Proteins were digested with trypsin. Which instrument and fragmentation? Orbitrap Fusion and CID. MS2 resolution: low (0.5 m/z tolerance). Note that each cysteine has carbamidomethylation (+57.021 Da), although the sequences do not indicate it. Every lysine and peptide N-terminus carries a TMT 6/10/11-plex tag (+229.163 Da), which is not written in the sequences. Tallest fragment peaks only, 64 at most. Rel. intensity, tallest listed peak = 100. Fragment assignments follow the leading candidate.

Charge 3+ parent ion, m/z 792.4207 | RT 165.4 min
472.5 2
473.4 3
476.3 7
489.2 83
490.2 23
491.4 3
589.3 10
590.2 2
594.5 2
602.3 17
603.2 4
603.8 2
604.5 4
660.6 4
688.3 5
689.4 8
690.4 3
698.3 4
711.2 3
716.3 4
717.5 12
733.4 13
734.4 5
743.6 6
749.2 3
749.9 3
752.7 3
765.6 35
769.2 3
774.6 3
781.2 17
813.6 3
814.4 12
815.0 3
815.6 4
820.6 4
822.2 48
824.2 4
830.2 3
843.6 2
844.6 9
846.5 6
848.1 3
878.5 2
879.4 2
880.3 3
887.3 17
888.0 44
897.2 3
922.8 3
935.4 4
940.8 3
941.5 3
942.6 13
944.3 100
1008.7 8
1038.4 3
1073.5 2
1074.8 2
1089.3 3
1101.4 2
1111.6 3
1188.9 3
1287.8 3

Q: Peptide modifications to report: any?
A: No, there is none to report.

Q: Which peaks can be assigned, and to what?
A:
ion	m/z
y4	489.2
y5	602.3
y6	733.4
y7	846.5
y13++	781.2
b2	476.3
b3	589.3
b6	814.4
b12++	765.6
b13++	822.2
b14++	887.3
b15++	944.3
y6-NH3	716.3
y4 M+1	490.2
b3 M+1	590.2
y5 M+1	603.2
y6 M+1	734.4

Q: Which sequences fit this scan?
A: FVLPGAPEFVNEIMIPCGR (prob. 0.99)

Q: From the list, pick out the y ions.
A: y4, y5, y6, y7 and y13.